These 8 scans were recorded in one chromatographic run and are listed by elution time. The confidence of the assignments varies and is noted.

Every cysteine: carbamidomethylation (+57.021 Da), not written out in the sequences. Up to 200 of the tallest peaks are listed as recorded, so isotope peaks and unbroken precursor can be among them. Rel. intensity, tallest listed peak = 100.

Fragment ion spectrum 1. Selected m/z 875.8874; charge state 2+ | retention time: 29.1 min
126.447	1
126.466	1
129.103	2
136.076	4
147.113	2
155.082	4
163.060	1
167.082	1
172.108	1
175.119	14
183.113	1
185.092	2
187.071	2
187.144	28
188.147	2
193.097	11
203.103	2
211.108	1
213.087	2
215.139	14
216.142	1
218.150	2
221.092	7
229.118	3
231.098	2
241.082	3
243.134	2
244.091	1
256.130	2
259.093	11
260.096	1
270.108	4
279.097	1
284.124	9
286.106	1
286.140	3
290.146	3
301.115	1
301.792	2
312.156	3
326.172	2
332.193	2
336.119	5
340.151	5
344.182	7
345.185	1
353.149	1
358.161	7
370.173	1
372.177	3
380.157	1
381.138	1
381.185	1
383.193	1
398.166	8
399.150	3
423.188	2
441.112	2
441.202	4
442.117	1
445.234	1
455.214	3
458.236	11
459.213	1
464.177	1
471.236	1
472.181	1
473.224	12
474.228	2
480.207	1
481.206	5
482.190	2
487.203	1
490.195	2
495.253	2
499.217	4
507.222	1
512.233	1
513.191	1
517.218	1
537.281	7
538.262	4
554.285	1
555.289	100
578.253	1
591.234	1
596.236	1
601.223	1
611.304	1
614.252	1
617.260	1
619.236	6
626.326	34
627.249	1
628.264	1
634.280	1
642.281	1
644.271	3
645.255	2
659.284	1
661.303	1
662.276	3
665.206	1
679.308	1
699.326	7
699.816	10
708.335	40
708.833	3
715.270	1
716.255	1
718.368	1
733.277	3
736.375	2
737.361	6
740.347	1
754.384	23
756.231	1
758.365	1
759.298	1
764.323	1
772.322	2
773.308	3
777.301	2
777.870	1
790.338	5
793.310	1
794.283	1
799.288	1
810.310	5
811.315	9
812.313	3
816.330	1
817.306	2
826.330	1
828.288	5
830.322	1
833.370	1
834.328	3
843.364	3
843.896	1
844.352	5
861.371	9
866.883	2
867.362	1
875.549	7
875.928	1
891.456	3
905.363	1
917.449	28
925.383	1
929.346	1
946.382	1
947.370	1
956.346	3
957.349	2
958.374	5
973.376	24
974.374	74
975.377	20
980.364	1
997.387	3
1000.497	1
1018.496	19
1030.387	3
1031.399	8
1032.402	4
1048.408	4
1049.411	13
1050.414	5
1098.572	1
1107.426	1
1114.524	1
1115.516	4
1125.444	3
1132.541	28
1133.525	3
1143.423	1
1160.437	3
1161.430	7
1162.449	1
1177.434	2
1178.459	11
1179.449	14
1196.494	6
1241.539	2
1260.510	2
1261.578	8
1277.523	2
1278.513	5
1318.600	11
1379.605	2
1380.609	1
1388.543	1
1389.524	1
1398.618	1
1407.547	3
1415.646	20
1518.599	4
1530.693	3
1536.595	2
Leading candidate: GYDPGQ[+0.9840]NTYQAPPADR (secure)
Matched peaks: 175.119 = y1 +R; 290.146 = y2 +D; 458.236 = y4 +PA; 555.289 = y5 +P; 626.326 = y6 +A; 754.384 = y7 +Q; 917.449 = y8 +Y; 1018.496 = y9 +T; 1132.541 = y10 +N; 1261.578 = y11 +Q[+0.9840]; 1318.600 = y12 +G; 1415.646 = y13 +P; 708.335 = y13^2; 1530.693 = y14 +D; 221.092 = b2 +GY; 336.119 = b3 +D; 490.195 = b5 +PG; 619.236 = b6 +Q[+0.9840]; 733.277 = b7 +N; 834.328 = b8 +T; 997.387 = b9 +Y; 1125.444 = b10 +Q; 1196.494 = b11 +A; 537.281 = y5-H2O; 538.262 = y5-NH3; 736.375 = y7-H2O; 737.361 = y7-NH3; 1000.497 = y9-H2O; 1114.524 = y10-H2O; 1115.516 = y10-NH3; 1398.618 = y13-NH3; 699.326 = y13-H2O^2; 699.816 = y13-NH3^2; 472.181 = b5-H2O; 601.223 = b6-H2O; 715.270 = b7-H2O; 716.255 = b7-NH3; 817.306 = b8-NH3; 980.364 = b9-NH3; 1107.426 = b10-H2O; 1178.459 = b11-H2O; 1179.449 = b11-NH3; 193.097 = a2; 866.883 = parent-H2O^2; 867.362 = parent-NH3^2; 155.082 = int PG; 185.092 = int DP-CO; 187.071 = int GQ[+0.9840]; 213.087 = int DP; 244.091 = int Q[+0.9840]N; 270.108 = int DPG; 279.097 = int YD; 284.124 = int PGQ[+0.9840]; 301.115 = int GQ[+0.9840]N; 398.166 = int PGQ[+0.9840]N; 399.150 = int DPGQ[+0.9840]; 499.217 = int PGQ[+0.9840]NT; 507.222 = int NTYQ; 662.276 = int PGQ[+0.9840]NTY; 136.076 = immonium Y; 708.833 = y13^2 13C

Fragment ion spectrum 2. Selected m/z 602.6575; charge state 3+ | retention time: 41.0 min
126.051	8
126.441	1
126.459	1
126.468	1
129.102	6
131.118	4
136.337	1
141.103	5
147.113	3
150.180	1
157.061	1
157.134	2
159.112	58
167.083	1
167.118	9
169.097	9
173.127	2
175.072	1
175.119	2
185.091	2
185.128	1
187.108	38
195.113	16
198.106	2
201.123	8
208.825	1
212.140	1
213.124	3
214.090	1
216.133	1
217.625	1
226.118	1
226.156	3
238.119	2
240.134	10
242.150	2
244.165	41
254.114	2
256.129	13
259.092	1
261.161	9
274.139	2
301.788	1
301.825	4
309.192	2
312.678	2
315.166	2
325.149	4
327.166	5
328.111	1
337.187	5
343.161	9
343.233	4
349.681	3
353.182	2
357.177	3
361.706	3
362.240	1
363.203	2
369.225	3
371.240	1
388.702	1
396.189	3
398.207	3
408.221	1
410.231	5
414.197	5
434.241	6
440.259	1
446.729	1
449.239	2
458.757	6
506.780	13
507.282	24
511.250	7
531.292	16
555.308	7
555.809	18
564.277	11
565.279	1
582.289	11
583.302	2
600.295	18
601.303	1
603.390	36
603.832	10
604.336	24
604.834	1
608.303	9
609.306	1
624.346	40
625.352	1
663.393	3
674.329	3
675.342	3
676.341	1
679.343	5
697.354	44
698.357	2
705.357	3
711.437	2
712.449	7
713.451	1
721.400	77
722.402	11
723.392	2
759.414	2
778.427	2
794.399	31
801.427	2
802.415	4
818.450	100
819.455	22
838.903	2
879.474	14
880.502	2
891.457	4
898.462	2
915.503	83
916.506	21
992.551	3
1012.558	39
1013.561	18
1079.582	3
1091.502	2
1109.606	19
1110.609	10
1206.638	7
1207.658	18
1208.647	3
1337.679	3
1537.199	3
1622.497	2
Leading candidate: SVSSPAAPPPPPPPSAPPR (secure)
Matched peaks: 175.119 = y1 +R; 369.225 = y3 +PP; 440.259 = y4 +A; 624.346 = y6 +PS; 312.678 = y6^2; 721.400 = y7 +P; 818.450 = y8 +P; 915.503 = y9 +P; 1012.558 = y10 +P; 506.780 = y10^2; 1109.606 = y11 +P; 555.308 = y11^2; 723.392 = y15^2; 187.108 = b2 +SV; 274.139 = b3 +S; 600.295 = b7; 697.354 = b8 +P; 794.399 = b9 +P; 891.457 = b10 +P; 801.427 = y8-NH3; 898.462 = y9-NH3; 169.097 = b2-H2O; 256.129 = b3-H2O; 343.161 = b4-H2O; 511.250 = b6-H2O; 582.289 = b7-H2O; 679.343 = b8-H2O; 159.112 = a2; 157.061 = int SS-H2O; 167.118 = int PP-CO; 175.072 = int SS; 185.091 = int SP; 195.113 = int PP; 240.134 = int PAA; 327.166 = int SPAA; 337.187 = int PAAP; 353.182 = int PPSA; 363.203 = int APPP; 434.241 = int PAAPP; 531.292 = int PAAPPP; 601.303 = b7 13C; 625.352 = y6 13C; 698.357 = b8 13C; 722.402 = y7 13C; 819.455 = y8 13C; 916.506 = y9 13C; 1013.561 = y10 13C; 1110.609 = y11 13C

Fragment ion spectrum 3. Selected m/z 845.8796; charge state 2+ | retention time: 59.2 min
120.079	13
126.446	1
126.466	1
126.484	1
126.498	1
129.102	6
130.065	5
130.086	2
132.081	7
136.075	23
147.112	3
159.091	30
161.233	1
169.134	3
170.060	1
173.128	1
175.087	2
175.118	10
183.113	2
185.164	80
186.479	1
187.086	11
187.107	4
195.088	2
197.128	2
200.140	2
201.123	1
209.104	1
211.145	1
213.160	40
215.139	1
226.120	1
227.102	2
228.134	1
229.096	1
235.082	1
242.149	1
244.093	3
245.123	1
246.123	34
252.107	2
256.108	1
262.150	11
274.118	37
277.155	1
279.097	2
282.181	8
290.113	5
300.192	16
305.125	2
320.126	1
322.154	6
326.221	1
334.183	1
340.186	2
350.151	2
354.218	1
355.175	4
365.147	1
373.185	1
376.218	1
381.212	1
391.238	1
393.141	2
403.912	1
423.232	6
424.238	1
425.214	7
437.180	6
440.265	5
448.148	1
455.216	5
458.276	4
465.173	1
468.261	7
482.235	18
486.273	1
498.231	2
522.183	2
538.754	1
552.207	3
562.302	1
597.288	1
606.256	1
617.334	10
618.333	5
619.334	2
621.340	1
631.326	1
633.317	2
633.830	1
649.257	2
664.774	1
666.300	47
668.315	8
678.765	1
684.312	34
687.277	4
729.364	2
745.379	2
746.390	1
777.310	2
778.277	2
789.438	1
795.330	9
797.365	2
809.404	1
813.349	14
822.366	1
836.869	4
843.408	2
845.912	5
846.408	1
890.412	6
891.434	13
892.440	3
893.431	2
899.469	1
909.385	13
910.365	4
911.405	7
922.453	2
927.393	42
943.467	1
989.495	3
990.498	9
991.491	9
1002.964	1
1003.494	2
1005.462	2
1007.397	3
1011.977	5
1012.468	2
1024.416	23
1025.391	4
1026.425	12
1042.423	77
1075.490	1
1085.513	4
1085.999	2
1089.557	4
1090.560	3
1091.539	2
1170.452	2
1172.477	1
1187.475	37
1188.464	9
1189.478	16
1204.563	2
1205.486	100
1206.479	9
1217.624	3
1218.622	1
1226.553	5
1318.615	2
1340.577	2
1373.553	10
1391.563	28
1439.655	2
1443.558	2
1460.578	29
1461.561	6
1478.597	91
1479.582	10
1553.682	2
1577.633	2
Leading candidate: LVSWYDNEW[+15.9949]GYSR (favoured)
Matched peaks: 175.118 = y1 +R; 262.150 = y2 +S; 425.214 = y3 +Y; 482.235 = y4 +G; 684.312 = y5 +W[+15.9949]; 813.349 = y6 +E; 927.393 = y7 +N; 1042.423 = y8 +D; 1205.486 = y9 +Y; 1391.563 = y10 +W; 1478.597 = y11 +S; 213.160 = b2 +LV; 300.192 = b3 +S; 486.273 = b4 +W; 245.123 = y2-NH3; 666.300 = y5-H2O; 909.385 = y7-H2O; 910.365 = y7-NH3; 1024.416 = y8-H2O; 1025.391 = y8-NH3; 1187.475 = y9-H2O; 1188.464 = y9-NH3; 1373.553 = y10-H2O; 687.277 = y10-H2O^2; 1460.578 = y11-H2O; 1461.561 = y11-NH3; 282.181 = b3-H2O; 468.261 = b4-H2O; 631.326 = b5-H2O; 185.164 = a2; 458.276 = a4; 836.869 = parent-H2O^2; 187.107 = int VS; 244.093 = int NE; 246.123 = int SW-CO; 256.108 = int SW-H2O; 274.118 = int SW; 279.097 = int YD; 322.154 = int WY-CO; 350.151 = int WY; 355.175 = int VSW-H2O; 373.185 = int VSW; 393.141 = int YDN; 437.180 = int SWY; 465.173 = int WYD; 522.183 = int YDNE; 552.207 = int SWYD; 136.075 = immonium Y; 159.091 = immonium W; 1206.479 = y9 13C

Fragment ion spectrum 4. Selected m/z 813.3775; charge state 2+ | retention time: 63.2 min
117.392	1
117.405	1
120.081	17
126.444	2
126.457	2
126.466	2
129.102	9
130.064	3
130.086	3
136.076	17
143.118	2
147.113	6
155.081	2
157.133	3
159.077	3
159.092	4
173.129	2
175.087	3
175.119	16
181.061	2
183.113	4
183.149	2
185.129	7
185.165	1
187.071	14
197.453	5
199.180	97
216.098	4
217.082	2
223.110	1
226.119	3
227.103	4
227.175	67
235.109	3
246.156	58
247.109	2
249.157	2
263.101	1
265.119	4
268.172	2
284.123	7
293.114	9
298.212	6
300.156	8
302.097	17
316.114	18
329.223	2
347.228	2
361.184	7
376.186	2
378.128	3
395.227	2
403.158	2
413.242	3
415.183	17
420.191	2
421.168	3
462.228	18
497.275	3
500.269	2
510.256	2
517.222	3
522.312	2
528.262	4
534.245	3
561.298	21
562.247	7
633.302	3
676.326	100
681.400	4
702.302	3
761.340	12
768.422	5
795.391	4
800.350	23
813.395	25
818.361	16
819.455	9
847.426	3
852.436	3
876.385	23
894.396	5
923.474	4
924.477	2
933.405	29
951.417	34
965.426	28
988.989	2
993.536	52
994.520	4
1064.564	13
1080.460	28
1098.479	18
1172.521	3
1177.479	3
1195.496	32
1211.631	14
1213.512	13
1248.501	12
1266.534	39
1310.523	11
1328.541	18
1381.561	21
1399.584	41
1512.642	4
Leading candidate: ILADDFGW[+31.9898]DVTDAR (probable)
Matched peaks: 175.119 = y1 +R; 246.156 = y2 +A; 361.184 = y3 +D; 462.228 = y4 +T; 561.298 = y5 +V; 676.326 = y6 +D; 894.396 = y7 +W[+31.9898]; 951.417 = y8 +G; 1098.479 = y9 +F; 1213.512 = y10 +D; 1328.541 = y11 +D; 1399.584 = y12 +A; 1512.642 = y13 +L; 227.175 = b2 +IL; 298.212 = b3 +A; 413.242 = b4 +D; 528.262 = b5 +D; 876.385 = y7-H2O; 933.405 = y8-H2O; 1080.460 = y9-H2O; 1195.496 = y10-H2O; 1310.523 = y11-H2O; 1381.561 = y12-H2O; 395.227 = b4-H2O; 510.256 = b5-H2O; 199.180 = a2; 500.269 = a5; 157.133 = int LA-CO; 159.077 = int AD-CO; 185.129 = int LA; 187.071 = int AD; 217.082 = int TD; 235.109 = int DF-CO; 263.101 = int DF; 300.156 = int LAD; 302.097 = int ADD; 378.128 = int DDF; 415.183 = int LADD; 120.081 = immonium F; 159.092 = immonium W

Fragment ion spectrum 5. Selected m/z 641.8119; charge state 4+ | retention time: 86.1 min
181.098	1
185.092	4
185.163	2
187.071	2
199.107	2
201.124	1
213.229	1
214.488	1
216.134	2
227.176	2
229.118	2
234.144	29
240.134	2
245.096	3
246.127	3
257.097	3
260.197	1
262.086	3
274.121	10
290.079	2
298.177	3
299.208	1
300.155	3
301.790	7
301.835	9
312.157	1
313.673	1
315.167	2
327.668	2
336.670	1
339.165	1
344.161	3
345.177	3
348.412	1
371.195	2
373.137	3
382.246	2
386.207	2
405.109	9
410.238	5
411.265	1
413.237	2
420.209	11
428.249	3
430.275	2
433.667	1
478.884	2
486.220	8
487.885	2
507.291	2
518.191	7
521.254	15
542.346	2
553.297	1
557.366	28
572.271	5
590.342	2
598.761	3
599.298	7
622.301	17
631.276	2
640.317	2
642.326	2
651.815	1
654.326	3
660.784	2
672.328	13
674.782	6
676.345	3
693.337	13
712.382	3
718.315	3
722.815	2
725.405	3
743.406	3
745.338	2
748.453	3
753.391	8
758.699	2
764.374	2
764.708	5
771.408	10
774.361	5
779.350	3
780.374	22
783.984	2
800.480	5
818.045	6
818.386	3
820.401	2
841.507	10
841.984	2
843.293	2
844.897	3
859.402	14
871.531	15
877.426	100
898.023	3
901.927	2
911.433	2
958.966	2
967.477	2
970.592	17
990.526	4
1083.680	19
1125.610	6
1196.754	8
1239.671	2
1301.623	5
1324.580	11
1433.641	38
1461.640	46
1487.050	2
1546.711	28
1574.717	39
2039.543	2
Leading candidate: ICEDILSVLDQHLIPSATTGESK + a calcium ion in place of two protons (+37.947 Da) (site open) (probable)
Matched peaks: 234.144 = y2 +SK; 420.209 = y4 +GE; 521.254 = y5 +T; 622.301 = y6 +T; 693.337 = y7 +A; 780.374 = y8 +S; 877.426 = y9 +P; 967.477 = y18^2; 764.374 = y21^3 +EDI; 274.121 = b2 +IC; 518.191 = b4 +ED; 631.276 = b5 +I; 1324.580 = b11; 1461.640 = b12 +H; 1574.717 = b13 +L; 216.134 = y2-H2O; 345.177 = y3-H2O; 859.402 = y9-H2O; 676.345 = y13-NH3^2; 901.927 = y17-H2O^2; 958.966 = y18-NH3^2; 722.815 = b12-NH3^2; 779.350 = b13-NH3^2; 246.127 = a2; 1433.641 = a12; 185.092 = int PS; 187.071 = int GE; 201.124 = int LS; 227.176 = int IL; 229.118 = int DI; 262.086 = int CE-CO; 290.079 = int CE; 298.177 = int IPS; 405.109 = int CED

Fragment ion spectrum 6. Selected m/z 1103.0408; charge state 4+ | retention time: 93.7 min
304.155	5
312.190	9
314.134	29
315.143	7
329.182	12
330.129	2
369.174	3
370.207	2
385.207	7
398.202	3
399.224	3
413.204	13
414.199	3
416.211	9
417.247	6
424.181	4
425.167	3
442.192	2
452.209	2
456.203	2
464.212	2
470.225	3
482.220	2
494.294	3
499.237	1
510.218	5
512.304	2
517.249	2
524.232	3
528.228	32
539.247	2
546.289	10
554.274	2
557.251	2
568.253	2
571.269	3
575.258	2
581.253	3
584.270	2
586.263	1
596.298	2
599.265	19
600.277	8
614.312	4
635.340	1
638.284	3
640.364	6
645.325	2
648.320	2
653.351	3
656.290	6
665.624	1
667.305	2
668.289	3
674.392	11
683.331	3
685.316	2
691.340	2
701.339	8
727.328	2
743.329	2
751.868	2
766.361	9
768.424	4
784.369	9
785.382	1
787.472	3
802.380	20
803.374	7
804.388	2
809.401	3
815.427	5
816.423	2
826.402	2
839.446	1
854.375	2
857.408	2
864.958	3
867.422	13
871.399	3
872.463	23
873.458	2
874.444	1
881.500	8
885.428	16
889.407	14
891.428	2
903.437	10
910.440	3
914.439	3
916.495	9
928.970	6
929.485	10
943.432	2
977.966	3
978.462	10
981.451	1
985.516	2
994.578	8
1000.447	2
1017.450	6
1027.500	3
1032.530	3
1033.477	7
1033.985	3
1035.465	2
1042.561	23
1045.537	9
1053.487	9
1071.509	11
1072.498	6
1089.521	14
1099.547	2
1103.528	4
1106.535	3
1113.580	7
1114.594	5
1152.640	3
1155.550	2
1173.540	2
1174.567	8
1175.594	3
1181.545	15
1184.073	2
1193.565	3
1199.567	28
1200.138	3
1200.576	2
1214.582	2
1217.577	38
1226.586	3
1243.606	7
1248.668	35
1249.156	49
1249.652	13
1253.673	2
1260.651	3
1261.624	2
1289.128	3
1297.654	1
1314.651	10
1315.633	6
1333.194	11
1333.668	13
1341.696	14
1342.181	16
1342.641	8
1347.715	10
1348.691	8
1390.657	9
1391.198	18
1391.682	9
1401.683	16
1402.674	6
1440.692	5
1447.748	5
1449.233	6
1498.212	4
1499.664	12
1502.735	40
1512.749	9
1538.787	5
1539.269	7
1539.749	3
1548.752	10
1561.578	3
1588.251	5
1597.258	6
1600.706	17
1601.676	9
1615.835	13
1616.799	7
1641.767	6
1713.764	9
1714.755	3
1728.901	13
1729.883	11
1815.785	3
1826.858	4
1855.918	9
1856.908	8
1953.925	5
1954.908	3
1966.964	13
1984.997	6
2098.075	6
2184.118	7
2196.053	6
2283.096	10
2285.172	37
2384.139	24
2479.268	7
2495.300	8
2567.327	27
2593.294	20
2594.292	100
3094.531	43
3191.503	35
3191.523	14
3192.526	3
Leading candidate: TVQSPTSTTWQPTDVDAPITSLQGALITSAS[+79.9663]EEEIKEIER (favoured); alternatively TVQSPTSTTWQPTDVDAPITSLQGALITS[+79.9663]ASEEEIKEIER (outside chance)
Matched peaks, taking the likeliest candidate: 304.155 = y2 +ER; 417.247 = y3 +I; 546.289 = y4 +E; 674.392 = y5 +K; 787.472 = y6 +I; 916.495 = y7 +E; 1045.537 = y8 +E; 1499.664 = y12; 1600.706 = y13 +T; 1713.764 = y14 +I; 857.408 = y14^2; 1826.858 = y15 +L; 977.966 = y17^2 +GA; 2196.053 = y19 +LQ; 2283.096 = y20 +S; 2384.139 = y21 +T; 2594.292 = y23 +PI; 1297.654 = y23^2; 1333.194 = y24^2 +A; 1390.657 = y25^2 +D; 329.182 = b3 +TVQ; 416.211 = b4 +S; 614.312 = b6 +PT; 701.339 = b7 +S; 802.380 = b8 +T; 903.437 = b9 +T; 1089.521 = b10 +W; 1217.577 = b11 +Q; 1314.651 = b12 +P; 1243.606 = y10-H3PO4; 1401.683 = y12-H3PO4; 1502.735 = y13-H3PO4; 751.868 = y13-H3PO4^2; 1615.835 = y14-H3PO4; 1728.901 = y15-H3PO4; 864.958 = y15-H3PO4^2; 928.970 = y17-H3PO4^2; 1984.997 = y18-H3PO4; 1033.477 = y18-NH3^2; 2098.075 = y19-H3PO4; 1184.073 = y21-NH3^2; 2479.268 = y22-H2O; 1200.138 = y22-H3PO4^2; 1248.668 = y23-H3PO4^2; 1289.128 = y23-NH3^2; 2567.327 = y24-H3PO4; 1341.696 = y25-H3PO4^2; 1391.198 = y26-H3PO4^2; 1539.269 = y28-H2O^2; 1539.749 = y28-NH3^2; 3094.531 = y29-H3PO4; 1588.251 = y29-NH3^2; 398.202 = b4-H2O; 596.298 = b6-H2O; 683.331 = b7-H2O; 784.369 = b8-H2O; 885.428 = b9-H2O; 1071.509 = b10-H2O; 1072.498 = b10-NH3; 1199.567 = b11-H2O; 312.190 = int PIT; 314.134 = int PTD; 315.143 = int WQ; 330.129 = int DVD; 370.207 = int LQGA; 399.224 = int PITS; 413.204 = int PTDV; 414.199 = int QSPT; 442.192 = int QPTD; 512.304 = int PITSL; 528.228 = int PTDVD; 599.265 = int PTDVDA; 640.364 = int PITSLQ; 1033.985 = y18-NH3^2 13C; 1200.576 = b11-H2O 13C; 1714.755 = y14 13C

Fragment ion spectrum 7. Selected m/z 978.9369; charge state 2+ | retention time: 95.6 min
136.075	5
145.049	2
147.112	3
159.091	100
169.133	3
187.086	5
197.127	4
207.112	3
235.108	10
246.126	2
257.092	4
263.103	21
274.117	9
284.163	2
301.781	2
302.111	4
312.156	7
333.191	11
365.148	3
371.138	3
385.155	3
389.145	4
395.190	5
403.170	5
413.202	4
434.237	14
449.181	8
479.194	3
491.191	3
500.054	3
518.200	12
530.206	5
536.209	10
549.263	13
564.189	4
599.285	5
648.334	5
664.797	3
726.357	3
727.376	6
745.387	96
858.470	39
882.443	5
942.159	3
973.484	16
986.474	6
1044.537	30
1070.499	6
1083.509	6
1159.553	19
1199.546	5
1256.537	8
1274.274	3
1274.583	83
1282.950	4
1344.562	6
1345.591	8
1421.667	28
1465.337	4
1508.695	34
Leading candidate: FDWSFN[+0.9840]DADLPVDTWK (secure)
Matched peaks: 147.112 = y1 +K; 333.191 = y2 +W; 434.237 = y3 +T; 549.263 = y4 +D; 648.334 = y5 +V; 745.387 = y6 +P; 858.470 = y7 +L; 973.484 = y8 +D; 1044.537 = y9 +A; 1159.553 = y10 +D; 1274.583 = y11 +N[+0.9840]; 1421.667 = y12 +F; 1508.695 = y13 +S; 263.103 = b2 +FD; 449.181 = b3 +W; 536.209 = b4 +S; 727.376 = y6-H2O; 518.200 = b4-H2O; 235.108 = a2; 169.133 = int PV-CO; 197.127 = int PV; 246.126 = int WS-CO; 274.117 = int WS; 302.111 = int DW; 312.156 = int PVD; 389.145 = int DWS; 413.202 = int PVDT; 599.285 = int PVDTW; 159.091 = immonium W

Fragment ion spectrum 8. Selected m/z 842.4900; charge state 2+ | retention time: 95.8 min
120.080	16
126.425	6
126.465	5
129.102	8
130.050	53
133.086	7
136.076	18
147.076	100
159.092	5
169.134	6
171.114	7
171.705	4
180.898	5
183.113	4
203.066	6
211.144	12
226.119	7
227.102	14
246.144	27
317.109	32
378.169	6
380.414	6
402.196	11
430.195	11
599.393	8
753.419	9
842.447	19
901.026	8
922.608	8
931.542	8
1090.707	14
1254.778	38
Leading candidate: SDNLPLIKPFLLSVQ (probable)
Matched peaks: 147.076 = y1 +Q; 246.144 = y2 +V; 1254.778 = y11; 203.066 = b2 +SD; 317.109 = b3 +N; 430.195 = b4 +L; 753.419 = b7 +PLI; 130.050 = y1-NH3; 402.196 = a4; 211.144 = int LP; 120.080 = immonium F

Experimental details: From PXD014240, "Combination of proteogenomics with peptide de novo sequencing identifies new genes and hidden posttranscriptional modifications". Sampled organism(s): Sordaria macrospora. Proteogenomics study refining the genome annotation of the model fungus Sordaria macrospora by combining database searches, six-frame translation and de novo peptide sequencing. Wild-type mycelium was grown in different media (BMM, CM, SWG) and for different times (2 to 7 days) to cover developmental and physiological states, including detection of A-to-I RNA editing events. Proteolysis was carried out with trypsin.